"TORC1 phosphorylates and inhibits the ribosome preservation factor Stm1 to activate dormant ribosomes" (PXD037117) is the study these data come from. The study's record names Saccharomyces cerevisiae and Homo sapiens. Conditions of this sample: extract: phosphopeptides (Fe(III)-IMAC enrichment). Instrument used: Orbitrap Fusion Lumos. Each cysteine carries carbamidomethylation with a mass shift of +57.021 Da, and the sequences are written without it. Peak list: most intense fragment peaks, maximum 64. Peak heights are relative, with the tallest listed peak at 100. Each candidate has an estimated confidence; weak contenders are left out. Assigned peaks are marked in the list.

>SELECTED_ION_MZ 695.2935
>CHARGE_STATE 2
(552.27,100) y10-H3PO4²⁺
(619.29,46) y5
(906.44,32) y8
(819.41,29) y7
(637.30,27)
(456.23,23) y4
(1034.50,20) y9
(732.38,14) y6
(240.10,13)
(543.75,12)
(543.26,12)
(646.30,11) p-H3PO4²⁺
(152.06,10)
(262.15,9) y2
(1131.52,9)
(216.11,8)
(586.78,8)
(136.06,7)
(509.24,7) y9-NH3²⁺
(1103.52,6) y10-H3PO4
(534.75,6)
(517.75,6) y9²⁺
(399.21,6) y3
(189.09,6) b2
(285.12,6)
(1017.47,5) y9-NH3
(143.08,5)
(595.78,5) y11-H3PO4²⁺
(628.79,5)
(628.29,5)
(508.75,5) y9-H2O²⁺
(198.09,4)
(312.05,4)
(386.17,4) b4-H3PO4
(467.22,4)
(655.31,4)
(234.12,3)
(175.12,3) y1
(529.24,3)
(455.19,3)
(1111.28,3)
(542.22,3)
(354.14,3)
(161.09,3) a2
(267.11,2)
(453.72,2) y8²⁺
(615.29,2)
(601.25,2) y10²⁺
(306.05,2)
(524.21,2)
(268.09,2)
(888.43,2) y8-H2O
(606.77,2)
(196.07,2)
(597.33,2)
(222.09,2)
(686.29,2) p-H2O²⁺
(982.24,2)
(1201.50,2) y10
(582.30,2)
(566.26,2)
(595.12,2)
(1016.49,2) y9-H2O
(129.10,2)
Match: TSS[Phospho]QSSIYGHSR
Match probability: 99%
Alternative assignments: -
Mods: phosphorylation on S3 | Formula: C53H85N18O24P | Monoisotopic mass: 1388.5722 Da | Matched intensity: 64% | Measured neutral mass: 1388.572 Da | Order not shown by the fragments: T1-S2